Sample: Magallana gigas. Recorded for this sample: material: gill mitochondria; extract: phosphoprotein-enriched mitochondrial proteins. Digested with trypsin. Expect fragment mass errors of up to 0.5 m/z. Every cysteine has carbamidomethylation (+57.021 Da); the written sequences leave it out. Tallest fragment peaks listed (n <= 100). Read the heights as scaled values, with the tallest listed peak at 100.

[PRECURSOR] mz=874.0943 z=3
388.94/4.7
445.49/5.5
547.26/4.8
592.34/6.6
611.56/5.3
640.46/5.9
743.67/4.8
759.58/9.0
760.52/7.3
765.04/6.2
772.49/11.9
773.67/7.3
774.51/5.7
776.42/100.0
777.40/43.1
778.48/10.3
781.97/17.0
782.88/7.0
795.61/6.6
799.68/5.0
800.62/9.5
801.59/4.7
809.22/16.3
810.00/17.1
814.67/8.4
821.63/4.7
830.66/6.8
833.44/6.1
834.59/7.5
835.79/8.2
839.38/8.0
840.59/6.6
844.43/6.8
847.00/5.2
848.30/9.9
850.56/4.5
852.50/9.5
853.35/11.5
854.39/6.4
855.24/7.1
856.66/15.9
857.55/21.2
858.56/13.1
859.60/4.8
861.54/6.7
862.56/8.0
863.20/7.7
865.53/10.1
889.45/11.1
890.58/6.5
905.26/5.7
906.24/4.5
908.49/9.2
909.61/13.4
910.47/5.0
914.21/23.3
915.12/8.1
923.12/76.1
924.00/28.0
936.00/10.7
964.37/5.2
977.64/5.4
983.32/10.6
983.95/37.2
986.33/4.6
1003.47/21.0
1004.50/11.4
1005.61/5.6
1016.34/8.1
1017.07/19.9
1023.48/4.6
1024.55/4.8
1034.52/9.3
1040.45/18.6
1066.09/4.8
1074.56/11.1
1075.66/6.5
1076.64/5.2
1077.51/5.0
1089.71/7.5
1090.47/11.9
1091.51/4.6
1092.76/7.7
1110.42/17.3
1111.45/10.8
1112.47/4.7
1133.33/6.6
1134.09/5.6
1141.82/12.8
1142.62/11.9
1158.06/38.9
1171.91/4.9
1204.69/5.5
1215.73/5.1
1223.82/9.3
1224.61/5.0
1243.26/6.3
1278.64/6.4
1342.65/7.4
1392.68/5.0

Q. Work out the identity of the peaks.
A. 547.26 is y4-H2O; 776.42 is y6; 777.40 is y6+i; 809.22 is b15^2; 889.45 is y7; 890.58 is y7+i; 908.49 is b8; 923.12 is b17^2; 1003.47 is y8; 1004.50 is y8+i; 1023.48 is b9; 1074.56 is y9; 1075.66 is y9+i; 1223.82 is b22^2; 1278.64 is y11; 1342.65 is b12

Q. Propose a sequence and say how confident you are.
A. YGESTKELDGYVGFANLPNQVYR, probability 99%